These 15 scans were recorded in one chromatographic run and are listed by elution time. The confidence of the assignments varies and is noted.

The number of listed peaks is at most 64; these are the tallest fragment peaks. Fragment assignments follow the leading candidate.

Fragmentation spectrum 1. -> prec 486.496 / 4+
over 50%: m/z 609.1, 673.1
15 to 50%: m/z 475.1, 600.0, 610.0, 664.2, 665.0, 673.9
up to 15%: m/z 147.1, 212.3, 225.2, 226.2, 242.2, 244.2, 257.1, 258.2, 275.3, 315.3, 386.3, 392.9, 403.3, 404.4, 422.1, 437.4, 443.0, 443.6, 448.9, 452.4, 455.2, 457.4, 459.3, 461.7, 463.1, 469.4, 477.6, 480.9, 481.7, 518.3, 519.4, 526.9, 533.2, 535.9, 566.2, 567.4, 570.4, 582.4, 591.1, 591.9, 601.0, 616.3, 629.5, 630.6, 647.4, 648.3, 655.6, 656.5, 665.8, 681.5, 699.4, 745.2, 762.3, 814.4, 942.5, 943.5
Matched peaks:
147.1	y1 +K
275.3	y2 +Q
403.3	y3 +Q
225.2	b2 +(pyro)-QI
386.3	y3-NH3
Call: (pyro)-QIDGIGSGVNFQLNNQQK
Posterior probability: 0.55
Not ruled out: KENAELM(ox)QKLSSYEQK picked at isotope +1, probability 0.05; none of these, probability 0.40

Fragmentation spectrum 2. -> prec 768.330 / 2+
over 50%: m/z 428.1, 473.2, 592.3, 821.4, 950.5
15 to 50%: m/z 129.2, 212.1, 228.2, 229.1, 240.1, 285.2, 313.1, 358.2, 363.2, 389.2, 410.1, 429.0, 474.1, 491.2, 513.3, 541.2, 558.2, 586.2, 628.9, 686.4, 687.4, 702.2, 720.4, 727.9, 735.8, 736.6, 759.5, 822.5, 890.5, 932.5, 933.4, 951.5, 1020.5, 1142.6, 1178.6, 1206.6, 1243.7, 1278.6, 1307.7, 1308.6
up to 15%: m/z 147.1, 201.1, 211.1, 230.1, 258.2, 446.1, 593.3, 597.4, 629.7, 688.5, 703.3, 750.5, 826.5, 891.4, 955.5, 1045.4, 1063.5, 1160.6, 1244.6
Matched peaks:
147.1	y1 +K
363.2	y3 +SE
491.2	y4 +Q
592.3	y5 +T
720.4	y6 +Q
821.4	y7 +T
950.5	y8 +E
1063.5	y9 +L
1178.6	y10 +D
1307.7	y11 +E
358.2	b2 +C(nem)E
473.2	b3 +D
586.2	b4 +L
1045.4	b8
129.2	y1-H2O
258.2	y2-H2O
201.1	a1
558.2	a4
759.5	precursor-H2O++
474.1	b3 13C
593.3	y5 13C
822.5	y7 13C
951.5	y8 13C
1308.6	y11 13C
Call: C(nem)EDLETQTQSEK
Posterior probability: 0.99
Modified residues: N-ethylmaleimide on C1
Protein: Podocalyxin (PODXL, O00592)
Species: Homo sapiens
Order taken from the database: S10-E11

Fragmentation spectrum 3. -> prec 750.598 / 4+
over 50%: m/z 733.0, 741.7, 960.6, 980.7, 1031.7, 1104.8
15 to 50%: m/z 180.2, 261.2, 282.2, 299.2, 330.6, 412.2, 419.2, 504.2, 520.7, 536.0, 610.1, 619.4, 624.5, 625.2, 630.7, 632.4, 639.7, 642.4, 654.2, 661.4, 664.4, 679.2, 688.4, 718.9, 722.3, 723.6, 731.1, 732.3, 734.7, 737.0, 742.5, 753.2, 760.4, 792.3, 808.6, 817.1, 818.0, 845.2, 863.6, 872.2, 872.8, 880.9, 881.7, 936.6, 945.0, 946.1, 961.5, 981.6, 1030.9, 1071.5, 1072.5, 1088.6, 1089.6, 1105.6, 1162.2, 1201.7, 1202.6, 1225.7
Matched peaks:
330.6	y5++
688.4	y11++
753.2	y12++ +E
817.1	y13++ +Q
880.9	y14++ +Q
945.0	y15++ +Q
980.7	y16++ +A
654.2	y16+++
1030.9	y17++ +T
1104.8	y18++ +F
737.0	y18+++
1225.7	y20++ +EI
261.2	b2 +LM(ox)
679.2	b6
792.3	b7 +I
642.4	y5-H2O
630.7	y10++ or y15+++
Call: LM(ox)AAM(ox)EIFTAQQQEDIKDEDEREAR
Posterior probability: 0.99
Modified residues: oxidation on M2 and oxidation on M5
Protein: FAS-associated factor 1 (FAF1, Q9UNN5)
Species: Homo sapiens
Order taken from the database: L1-M2, A3-M5, D15-D20, E21-R25

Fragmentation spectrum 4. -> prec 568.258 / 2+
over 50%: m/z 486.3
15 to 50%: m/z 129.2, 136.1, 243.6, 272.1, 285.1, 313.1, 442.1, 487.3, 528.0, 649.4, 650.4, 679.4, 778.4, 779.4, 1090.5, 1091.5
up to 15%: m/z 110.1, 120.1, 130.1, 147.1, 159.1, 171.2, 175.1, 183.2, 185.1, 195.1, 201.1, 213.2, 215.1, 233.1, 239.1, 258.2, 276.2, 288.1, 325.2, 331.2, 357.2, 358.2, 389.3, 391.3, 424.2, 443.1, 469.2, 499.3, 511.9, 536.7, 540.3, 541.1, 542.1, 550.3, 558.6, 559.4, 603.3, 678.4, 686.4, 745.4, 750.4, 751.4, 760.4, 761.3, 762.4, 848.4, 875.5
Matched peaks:
175.1	y1 +R
276.2	y2 +T
389.3	y3 +L
486.3	y4 +P
649.4	y5 +Y
325.2	y5++
778.4	y6 +E
358.2	b2 +C(nem)E
258.2	y2-H2O
201.1	a1
469.2	b3-H2O or y4-NH3
559.4	precursor-H2O++
136.1	imm(Y)
487.3	y4 13C
Call: C(nem)EEYPLTR
Posterior probability: 0.99
Modified residues: N-ethylmaleimide on C1
Order taken from the database: C1-E2

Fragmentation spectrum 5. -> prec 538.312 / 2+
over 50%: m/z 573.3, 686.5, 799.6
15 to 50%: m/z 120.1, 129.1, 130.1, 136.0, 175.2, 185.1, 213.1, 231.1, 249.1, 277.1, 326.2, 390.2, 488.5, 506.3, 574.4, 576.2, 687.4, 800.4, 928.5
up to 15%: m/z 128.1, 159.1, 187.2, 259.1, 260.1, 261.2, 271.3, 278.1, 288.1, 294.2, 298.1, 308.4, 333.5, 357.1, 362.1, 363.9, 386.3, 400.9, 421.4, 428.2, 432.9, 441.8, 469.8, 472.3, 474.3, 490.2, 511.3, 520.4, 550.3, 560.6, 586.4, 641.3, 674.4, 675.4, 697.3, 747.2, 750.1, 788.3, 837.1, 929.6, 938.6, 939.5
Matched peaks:
175.2	y1 +R
288.1	y2 +L
472.3	y4 +AL
573.3	y5 +T
686.5	y6 +L
799.6	y7 +L
928.5	y8 +E
277.1	b2 +M(ox)E
390.2	b3 +L
675.4	b6 +LTA
259.1	b2-H2O
120.1	a1
249.1	a2
574.4	y5 13C
687.4	y6 13C
800.4	y7 13C
929.6	y8 13C
Call: M(ox)ELLTALLR
Posterior probability: 0.99
Modified residues: oxidation on M1
Protein: AP-4 complex subunit beta-1 (AP4B1, Q9Y6B7)
Species: Homo sapiens
Order taken from the database: none

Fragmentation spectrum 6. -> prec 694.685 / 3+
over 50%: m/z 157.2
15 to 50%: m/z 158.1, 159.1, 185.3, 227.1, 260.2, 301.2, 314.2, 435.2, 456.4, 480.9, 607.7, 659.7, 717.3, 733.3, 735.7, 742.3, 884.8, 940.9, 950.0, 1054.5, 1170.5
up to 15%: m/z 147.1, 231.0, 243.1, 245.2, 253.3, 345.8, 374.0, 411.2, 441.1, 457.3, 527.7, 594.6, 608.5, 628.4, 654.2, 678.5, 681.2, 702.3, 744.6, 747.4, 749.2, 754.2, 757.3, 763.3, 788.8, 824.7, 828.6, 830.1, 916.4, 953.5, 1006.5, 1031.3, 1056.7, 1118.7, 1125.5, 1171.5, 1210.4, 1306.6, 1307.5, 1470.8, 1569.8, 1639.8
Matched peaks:
147.1	y1 +K
260.2	y2 +L
456.4	y4 +PV
1054.5	y9
527.7	y9++
1306.6	y11 +HD
654.2	y11++
735.7	y12++ +Y
828.6	y13++ +W
884.8	y14++ +L
185.3	b2 +AI
314.2	b3 +E
1125.5	b9
763.3	b12++ +AC(nem)T
157.2	a2
159.1	imm(W)
1307.5	y11 13C
Call: AIELWYHDPAC(nem)TTPVLK
Posterior probability: 0.99
Modified residues: N-ethylmaleimide on C11
Order taken from the database: A1-I2, H7-D8, A10-T12, P14-V15

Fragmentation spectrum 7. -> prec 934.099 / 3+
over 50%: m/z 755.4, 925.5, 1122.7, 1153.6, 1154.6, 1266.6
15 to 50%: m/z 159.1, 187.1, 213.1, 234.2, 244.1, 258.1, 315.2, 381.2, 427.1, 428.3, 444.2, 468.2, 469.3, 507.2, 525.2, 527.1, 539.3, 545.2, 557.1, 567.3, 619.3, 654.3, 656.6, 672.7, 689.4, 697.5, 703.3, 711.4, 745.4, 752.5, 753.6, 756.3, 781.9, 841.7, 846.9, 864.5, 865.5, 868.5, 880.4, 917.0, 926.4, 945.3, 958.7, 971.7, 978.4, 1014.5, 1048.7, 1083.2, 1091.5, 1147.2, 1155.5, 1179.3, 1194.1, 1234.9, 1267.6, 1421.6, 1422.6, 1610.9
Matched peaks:
234.2	y2 +SK
381.2	y3 +F
468.2	y4 +S
567.3	y5 +V
654.3	y6 +S
755.4	y7 +T
868.5	y8 +I
925.5	y9 +G
1153.6	y10 +C(nem)
1266.6	y11 +I
917.0	y16++
1122.7	y19++ +M(ox)TY
1179.3	y20++ +L
187.1	b2 +AD
315.2	b3 +Q
444.2	b4 +E
557.1	b5 +L
1421.6	b12
711.4	b12++
864.5	y15-H2O++
427.1	b4-NH3
539.3	b5-H2O
1014.5	b17-H2O++
159.1	a2
756.3	y7 13C
926.4	y9 13C
1154.6	y10 13C
1267.6	y11 13C
Call: ADQELM(ox)TYSHDNIIC(nem)GITSVSFSK
Posterior probability: 0.99
Modified residues: oxidation on M6 and N-ethylmaleimide on C15
Order taken from the database: A1-D2, M6-Y8, S9-N12, S23-K24

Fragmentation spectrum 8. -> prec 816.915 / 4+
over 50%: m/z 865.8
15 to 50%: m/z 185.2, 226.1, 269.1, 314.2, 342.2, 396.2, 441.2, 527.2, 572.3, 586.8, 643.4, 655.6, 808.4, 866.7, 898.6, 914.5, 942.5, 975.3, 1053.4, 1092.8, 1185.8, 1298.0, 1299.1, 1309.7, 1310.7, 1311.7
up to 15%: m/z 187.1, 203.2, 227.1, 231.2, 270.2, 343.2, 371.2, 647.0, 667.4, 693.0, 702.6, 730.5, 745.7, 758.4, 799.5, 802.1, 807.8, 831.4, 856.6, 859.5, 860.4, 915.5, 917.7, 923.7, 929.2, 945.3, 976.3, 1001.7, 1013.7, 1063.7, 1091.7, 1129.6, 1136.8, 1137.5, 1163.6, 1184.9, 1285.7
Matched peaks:
914.5	y7
1309.7	y11
655.6	y11++
1063.7	y18++
1298.0	y22++
865.8	y22+++
342.2	b2 +C(nem)I
441.2	b3 +V
572.3	b4 +M
314.2	a2
915.5	y7 13C
1310.7	y11 13C
Call: C(nem)IVMVPQWGTHQTVHLPGQLPQHEYLK
Posterior probability: 0.90
Modified residues: N-ethylmaleimide on C1
Protein: Pre-mRNA-processing-splicing factor 8 (PRPF8, Q6P2Q9)
Species: Homo sapiens
Order taken from the database: C1-I2, P6-G9, T10-L16, P17-L20, P21-K27

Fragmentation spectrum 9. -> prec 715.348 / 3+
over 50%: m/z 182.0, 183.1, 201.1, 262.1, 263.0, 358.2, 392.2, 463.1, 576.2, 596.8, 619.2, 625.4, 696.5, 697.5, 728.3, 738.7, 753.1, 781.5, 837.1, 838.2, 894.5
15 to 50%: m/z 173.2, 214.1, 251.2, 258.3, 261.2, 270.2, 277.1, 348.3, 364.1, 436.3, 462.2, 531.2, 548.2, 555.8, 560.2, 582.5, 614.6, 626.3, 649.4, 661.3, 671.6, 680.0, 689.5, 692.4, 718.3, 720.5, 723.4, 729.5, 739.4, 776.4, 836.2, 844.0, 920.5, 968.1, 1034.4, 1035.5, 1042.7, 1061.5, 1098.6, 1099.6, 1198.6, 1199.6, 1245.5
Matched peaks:
262.1	y2 +DK
462.2	y4 +SI
625.4	y5 +Y
1098.6	y9
1245.5	y10 +M(ox)
680.0	y11++ +L
728.3	y12++ +P
463.1	b4
576.2	b5 +L
1099.6	y9 13C
Call: DMESLLPLM(ox)NM(ox)VIYSIDK
Posterior probability: 0.95
Modified residues: oxidation on M9 and oxidation on M11
Protein: PAT complex subunit CCDC47 (Ccdc47, Q9D024)
Species: Mus musculus
Order taken from the database: D1-S4, N10-I13, S15-I16, D17-K18

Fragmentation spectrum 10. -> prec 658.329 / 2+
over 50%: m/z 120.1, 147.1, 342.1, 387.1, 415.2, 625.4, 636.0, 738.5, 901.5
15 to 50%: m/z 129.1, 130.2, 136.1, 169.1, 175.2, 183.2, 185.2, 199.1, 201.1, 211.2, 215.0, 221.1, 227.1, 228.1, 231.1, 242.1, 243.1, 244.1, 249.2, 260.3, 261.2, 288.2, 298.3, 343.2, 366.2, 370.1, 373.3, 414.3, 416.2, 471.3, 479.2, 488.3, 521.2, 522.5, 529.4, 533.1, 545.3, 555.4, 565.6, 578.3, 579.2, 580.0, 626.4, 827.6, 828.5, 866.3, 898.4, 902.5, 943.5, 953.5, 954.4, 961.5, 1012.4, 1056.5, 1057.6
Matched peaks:
147.1	y1 +K
260.3	y2 +L
373.3	y3 +L
488.3	y4 +D
625.4	y5 +H
738.5	y6 +I
370.1	y6++
901.5	y7 +Y
415.2	b2 +C(nem)W
578.3	b3 +Y
828.5	b5 +IH
943.5	b6 +D
1056.5	b7 +L
129.1	y1-H2O
242.1	y2-H2O
471.3	y4-NH3
201.1	a1
387.1	a2
136.1	imm(Y)
902.5	y7 13C
1057.6	b7 13C
Call: C(nem)WYIHDLLK
Posterior probability: 0.99
Modified residues: N-ethylmaleimide on C1
Protein: Ubiquitin-fold modifier-conjugating enzyme 1 (UFC1, Q9Y3C8)
Species: Homo sapiens
Order taken from the database: C1-W2

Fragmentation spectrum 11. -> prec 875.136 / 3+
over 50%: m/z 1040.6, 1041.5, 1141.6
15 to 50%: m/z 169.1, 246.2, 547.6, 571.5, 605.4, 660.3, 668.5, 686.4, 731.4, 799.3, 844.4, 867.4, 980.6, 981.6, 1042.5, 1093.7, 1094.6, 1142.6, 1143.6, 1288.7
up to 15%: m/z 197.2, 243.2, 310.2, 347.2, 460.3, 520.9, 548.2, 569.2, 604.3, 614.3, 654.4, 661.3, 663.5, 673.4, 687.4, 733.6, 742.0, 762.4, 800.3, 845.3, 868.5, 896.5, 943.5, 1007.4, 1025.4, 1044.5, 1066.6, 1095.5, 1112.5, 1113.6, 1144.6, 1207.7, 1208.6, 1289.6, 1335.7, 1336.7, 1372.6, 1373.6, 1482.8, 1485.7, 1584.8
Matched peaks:
246.2	y2 +VK
347.2	y3 +T
460.3	y4 +L
687.4	y6 +NL
1044.5	y8 +C(nem)E
1141.6	y9 +P
571.5	y9++
1288.7	y10 +F
614.3	b5
867.4	b8 +PGV
980.6	b9 +L
1093.7	b10 +L
547.6	b10++
1207.7	b11 +N
604.3	b11++
1335.7	b12 +Q
668.5	b12++
1482.8	b13 +F
742.0	b13++
868.5	b8 13C
981.6	b9 13C
1094.6	b10 13C
1142.6	y9 13C
1289.6	y10 13C
1336.7	b12 13C
Call: LSQERPGVLLNQFPC(nem)ENLLTVK
Posterior probability: 0.99
Modified residues: N-ethylmaleimide on C15
Protein: Tubulin--tyrosine ligase-like protein 12 (TTLL12, Q14166)
Species: Homo sapiens
Order taken from the database: L1-R5, P6-V8, C15-E16, N17-L18, V21-K22

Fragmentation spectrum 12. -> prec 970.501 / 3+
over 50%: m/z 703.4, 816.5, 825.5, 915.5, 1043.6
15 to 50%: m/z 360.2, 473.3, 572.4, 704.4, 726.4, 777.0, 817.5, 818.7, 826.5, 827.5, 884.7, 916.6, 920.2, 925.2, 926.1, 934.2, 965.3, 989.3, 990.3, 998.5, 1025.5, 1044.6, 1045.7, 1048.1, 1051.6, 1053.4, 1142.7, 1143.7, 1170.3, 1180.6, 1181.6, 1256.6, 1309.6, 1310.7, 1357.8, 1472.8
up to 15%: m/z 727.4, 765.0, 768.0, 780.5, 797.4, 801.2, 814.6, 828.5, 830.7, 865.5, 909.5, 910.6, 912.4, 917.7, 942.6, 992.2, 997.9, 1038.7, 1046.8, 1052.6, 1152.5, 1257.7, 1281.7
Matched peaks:
360.2	y4
473.3	y5 +L
572.4	y6 +V
703.4	y7 +M
816.5	y8 +L
915.5	y9 +V
1043.6	y10 +Q
1142.7	y11 +V
1256.6	y12 +N
1357.8	y13 +T
1472.8	y14 +D
801.2	y15++ +K
865.5	y16++ +E
726.4	b5
825.5	b6 +V
1051.6	b8 +PE
1180.6	b9 +E
1309.6	b10 +E
777.0	b12++ +KD
827.5	b13++ +T
884.7	b14++ +N
934.2	b15++ +V
997.9	b16++ +Q
768.0	b12-H2O++
925.2	b15-H2O++
1038.7	b17-H2O++
1152.5	a9
1281.7	a10
704.4	y7 13C
817.5	y8 13C
826.5	b6 13C
916.6	y9 13C
1044.6	y10 13C
1052.6	b8 13C
1143.7	y11 13C
1181.6	b9 13C
1257.7	y12 13C
1310.7	b10 13C
Call: C(nem)LLDRVPEEEKDTNVQVLMVLGAGR
Posterior probability: 0.99
Modified residues: N-ethylmaleimide on C1
Protein: Protein arginine N-methyltransferase 5 (PRMT5, O14744)
Species: Homo sapiens
Order taken from the database: C1-R5, P7-E8, G22-R25

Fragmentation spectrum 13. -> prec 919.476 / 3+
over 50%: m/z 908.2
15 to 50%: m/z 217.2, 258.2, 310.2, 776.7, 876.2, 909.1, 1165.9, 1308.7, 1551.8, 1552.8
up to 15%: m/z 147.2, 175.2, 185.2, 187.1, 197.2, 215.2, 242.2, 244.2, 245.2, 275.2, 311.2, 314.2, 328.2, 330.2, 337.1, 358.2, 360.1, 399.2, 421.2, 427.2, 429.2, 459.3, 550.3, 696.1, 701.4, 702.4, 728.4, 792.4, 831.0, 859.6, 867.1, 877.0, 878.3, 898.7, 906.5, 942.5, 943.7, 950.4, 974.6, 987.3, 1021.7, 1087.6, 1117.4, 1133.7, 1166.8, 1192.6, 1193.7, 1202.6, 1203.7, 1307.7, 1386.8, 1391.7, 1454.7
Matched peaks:
147.2	y1 +K
275.2	y2 +K
459.3	y4 +AL
701.4	y6 +LE
974.6	y9 +TGD
1087.6	y10 +L
1202.6	y11 +D
831.0	y15++
859.6	y16++ +G
908.2	y17++ +P
943.7	y18++ +A
987.3	y19++ +S
1165.9	y21++ +C(nem)E
215.2	b2 +LT
328.2	b3 +L
427.2	b4 +V
258.2	y2-NH3
197.2	b2-H2O
310.2	b3-H2O
1021.7	b9-H2O
187.1	a2
399.2	a4
876.2	y24-H2O+++ or y24-NH3+++
942.5	b8 or b17++
Call: LTLVC(nem)ESAPGPITM(ox)DLTGDLEALKK
Posterior probability: 0.99
Modified residues: N-ethylmaleimide on C5 and oxidation on M14
Protein: Rho GDP-dissociation inhibitor 2 (ARHGDIB, P52566)
Species: Homo sapiens
Order taken from the database: L1-T2, C5-E6, P11-M14, T17-D19, L20-E21, A22-L23

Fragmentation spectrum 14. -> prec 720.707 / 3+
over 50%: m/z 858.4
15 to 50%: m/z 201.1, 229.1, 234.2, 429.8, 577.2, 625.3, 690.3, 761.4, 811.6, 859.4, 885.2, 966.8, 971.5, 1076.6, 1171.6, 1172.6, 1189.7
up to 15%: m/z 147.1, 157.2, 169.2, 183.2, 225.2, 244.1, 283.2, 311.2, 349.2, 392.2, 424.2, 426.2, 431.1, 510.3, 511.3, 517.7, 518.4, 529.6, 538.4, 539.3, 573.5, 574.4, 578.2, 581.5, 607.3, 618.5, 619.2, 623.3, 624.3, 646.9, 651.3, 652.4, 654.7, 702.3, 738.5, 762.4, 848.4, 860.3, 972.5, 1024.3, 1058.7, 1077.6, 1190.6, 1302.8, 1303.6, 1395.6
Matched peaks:
147.1	y1 +K
234.2	y2 +S
349.2	y3 +D
577.2	y4 +C(nem)
690.3	y5 +L
761.4	y6 +A
858.4	y7 +P
429.8	y7++
971.5	y8 +L
1171.6	y10 +SL
654.7	y11++ +H
1395.6	y12 +S
811.6	y14++ +LL
885.2	y15++ +F
966.8	y16++ +Y
1024.3	y17++ +D
229.1	b2 +LD
392.2	b3 +Y
539.3	b4 +F
652.4	b5 +L
1076.6	b9
1189.7	b10 +L
1302.8	b11 +L
201.1	a2
511.3	a4
624.3	a5
578.2	y4 13C
859.4	y7 13C
972.5	y8 13C
1077.6	b9 13C
1172.6	y10 13C
1190.6	b10 13C
1303.6	b11 13C
Call: LDYFLLSHSLLPALC(nem)DSK
Posterior probability: 0.99
Modified residues: N-ethylmaleimide on C15
Order taken from the database: none

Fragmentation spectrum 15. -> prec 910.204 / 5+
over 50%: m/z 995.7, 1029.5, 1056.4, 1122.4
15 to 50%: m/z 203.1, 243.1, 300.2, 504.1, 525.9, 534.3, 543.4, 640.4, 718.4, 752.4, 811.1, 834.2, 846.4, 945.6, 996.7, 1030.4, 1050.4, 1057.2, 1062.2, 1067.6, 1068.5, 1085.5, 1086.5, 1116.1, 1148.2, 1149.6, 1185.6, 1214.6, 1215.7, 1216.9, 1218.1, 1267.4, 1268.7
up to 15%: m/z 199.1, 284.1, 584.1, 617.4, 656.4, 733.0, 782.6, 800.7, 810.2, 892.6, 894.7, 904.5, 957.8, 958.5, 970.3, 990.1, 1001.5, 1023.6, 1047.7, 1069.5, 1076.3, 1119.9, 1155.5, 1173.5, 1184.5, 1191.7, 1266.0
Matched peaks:
1067.6	y8
1267.4	y10 +AE
810.2	y13++ +DHV
1047.7	y17++
1119.9	y19++ +SG
1148.2	y20++ +G
1216.9	y21++ +H
1266.0	y22++ +V
995.7	y26+++
1029.5	y27+++ +T
243.1	b2 +NQ
1085.5	b9
543.4	b9++
1184.5	b10 +V
782.6	b13++ +YDT
1068.5	b9-NH3
534.3	y8++ or b9-H2O++
1069.5	b9-NH3 13C
1086.5	b9 13C
Call: NQNVHM(ox)ESEVYDTPENIVHGSGSQLFDHVAEC(nem)LGDFMEK
Posterior probability: 0.90
Modified residues: oxidation on M6 and N-ethylmaleimide on C32
Protein: Hexokinase-1 (HK1, P19367)
Species: Homo sapiens
Order taken from the database: N1-Q2, N3-E9, Y11-D12, P14-I17, S21-G22, S23-F26, D27-V29, A30-E31, C32-K39

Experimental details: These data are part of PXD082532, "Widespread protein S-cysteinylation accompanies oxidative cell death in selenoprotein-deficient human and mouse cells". Species listed for the study: Homo sapiens and Mus musculus. Conditions of this sample: extract: in-gel tryptic digest. For digestion, trypsin was used. These are HCD spectra acquired on Orbitrap Fusion Lumos. The fragment scans are low resolution (about ±0.5 m/z).